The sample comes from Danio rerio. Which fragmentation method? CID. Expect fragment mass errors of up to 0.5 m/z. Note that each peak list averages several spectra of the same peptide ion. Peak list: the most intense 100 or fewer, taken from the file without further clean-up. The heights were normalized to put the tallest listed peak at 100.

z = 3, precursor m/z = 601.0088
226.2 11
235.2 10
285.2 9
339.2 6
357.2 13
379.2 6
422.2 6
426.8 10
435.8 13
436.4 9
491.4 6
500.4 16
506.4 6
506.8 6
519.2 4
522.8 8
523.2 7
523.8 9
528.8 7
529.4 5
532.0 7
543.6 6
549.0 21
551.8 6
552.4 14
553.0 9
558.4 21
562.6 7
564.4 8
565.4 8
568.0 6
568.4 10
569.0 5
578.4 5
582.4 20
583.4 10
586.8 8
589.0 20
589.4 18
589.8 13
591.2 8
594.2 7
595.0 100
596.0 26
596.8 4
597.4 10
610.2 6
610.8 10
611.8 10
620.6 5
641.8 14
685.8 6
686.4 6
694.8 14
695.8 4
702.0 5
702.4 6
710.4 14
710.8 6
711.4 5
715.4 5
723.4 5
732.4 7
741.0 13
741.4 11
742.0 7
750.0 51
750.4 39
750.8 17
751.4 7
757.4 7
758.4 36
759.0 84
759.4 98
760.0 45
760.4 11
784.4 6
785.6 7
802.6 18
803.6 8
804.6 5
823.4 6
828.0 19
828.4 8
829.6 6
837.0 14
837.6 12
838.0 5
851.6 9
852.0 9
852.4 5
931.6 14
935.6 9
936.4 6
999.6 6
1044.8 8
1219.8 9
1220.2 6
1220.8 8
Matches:
- VGKPHTHLEGYPKPLK (99%)
Elemental formula: C84H133N23O21
Calculated mass: 1800.0046 Da
Matched intensity: 39%
Protein's organism: Danio rerio
Order taken from the database: G2-K3, T6-H7, P12-K13, P14-L15
Annotated peaks: precursor-H2O(3+) 595.0, y13(2+) 759.4, y13-H2O(2+) 750.0, y5 582.4, b15(2+) 828.0, y7 802.6, b9(2+) 500.4, y8 931.6, y11(2+) 641.8, y12(2+) 710.4, b8(2+) 435.8, y3 357.2, b8-H2O(2+) 426.8, y5+i 583.4, b11(2+) 610.8, b11 1219.8, b3 285.2, y15(2+) 851.6, y5-H2O 564.4, y5-NH3 565.4, y9(2+) 522.8, y7+i 803.6, y9 1044.8, b7 757.4, b10(2+) 528.8, b9 999.6, b5 519.2